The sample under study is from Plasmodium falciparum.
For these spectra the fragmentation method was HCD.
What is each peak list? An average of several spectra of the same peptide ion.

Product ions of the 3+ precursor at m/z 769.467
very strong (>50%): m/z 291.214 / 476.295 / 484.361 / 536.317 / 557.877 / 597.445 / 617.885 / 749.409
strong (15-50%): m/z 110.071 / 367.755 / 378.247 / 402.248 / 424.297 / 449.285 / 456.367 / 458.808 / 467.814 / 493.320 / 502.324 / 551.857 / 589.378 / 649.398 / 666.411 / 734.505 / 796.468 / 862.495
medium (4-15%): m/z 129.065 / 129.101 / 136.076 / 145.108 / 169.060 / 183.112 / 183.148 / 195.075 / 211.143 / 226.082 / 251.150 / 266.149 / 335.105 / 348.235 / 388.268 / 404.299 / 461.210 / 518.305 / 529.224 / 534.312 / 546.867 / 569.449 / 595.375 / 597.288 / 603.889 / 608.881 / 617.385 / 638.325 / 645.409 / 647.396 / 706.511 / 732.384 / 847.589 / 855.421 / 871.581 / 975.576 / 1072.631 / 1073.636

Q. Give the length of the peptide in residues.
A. It has 18 residues.

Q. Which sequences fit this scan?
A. {"[+144.1021]-LLIIHLSSVNPLIC[+57.0215]IGQK[+144.1021]": "99%"}

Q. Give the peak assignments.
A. immonium H (110.071) | intact tag (145.108) | PL-CO internal (183.148) | PL internal (211.143) | IH internal (251.150) | y(1) (291.214) | b(5)++ (367.755) | y(2)-NH3 (402.248) | b(6)++ (424.297) | a(3) (456.367) | b(7)-H2O++ (458.808) | b(7)++ (467.814) | y(3) (476.295) | b(3) (484.361) | b(8)-H2O++ (502.324) | b(9)-H2O++ (551.857) | a(4) (569.449) | y(4) (589.378) | b(4) (597.445) | b(10)-H2O++ (608.881) | b(10)++ (617.885) | b(11)++ (666.411) | a(5) (706.511) | y(5)-NH3 (732.384) | b(5) (734.505) | y(5) (749.409) | b(6) (847.589) | y(6) (862.495) | y(7) (975.576) | y(8) (1072.631) | y(8) isotope (1073.636)